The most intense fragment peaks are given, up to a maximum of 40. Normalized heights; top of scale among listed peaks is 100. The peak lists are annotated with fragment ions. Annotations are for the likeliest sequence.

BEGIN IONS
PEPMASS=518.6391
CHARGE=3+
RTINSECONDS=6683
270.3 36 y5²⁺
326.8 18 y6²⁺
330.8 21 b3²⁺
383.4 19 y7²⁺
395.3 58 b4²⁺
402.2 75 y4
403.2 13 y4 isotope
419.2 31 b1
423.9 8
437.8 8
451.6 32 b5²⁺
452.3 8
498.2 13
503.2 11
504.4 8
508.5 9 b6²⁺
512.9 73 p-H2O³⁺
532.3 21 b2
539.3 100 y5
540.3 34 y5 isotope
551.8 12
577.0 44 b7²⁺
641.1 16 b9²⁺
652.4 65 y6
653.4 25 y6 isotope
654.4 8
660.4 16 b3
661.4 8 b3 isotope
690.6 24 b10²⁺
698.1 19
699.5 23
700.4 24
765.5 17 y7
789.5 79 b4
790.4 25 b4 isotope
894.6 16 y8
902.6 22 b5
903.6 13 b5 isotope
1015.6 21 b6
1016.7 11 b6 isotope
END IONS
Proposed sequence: (+304.21)-NLQEILHGAVR (99%)
Modifications: a TMTpro tag on the N-terminus
Intensity explained: 87%
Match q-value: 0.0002
From protein: Epidermal growth factor receptor (EGFR, P00533)
Position in protein: 139-149
Observed mass: 1552.895 Da

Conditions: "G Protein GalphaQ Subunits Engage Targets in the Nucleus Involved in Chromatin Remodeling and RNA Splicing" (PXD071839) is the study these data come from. Species of origin: Homo sapiens. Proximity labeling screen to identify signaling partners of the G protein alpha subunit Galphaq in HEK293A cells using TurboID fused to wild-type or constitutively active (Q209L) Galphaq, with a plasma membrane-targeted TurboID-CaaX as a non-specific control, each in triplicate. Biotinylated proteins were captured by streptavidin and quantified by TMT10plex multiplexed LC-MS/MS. The sample: strain: HEK293A; material: cells; extract: streptavidin pulldown of biotinylated proteins; multiplexed conditions: Galphaq(Q209L)-TurboID, Galphaq(wild type)-TurboID, TurboID-CaaX control. Digestion: trypsin. MS instrument: Orbitrap Fusion | fragmentation: CID. The fragment scans are low resolution (about ±0.5 m/z).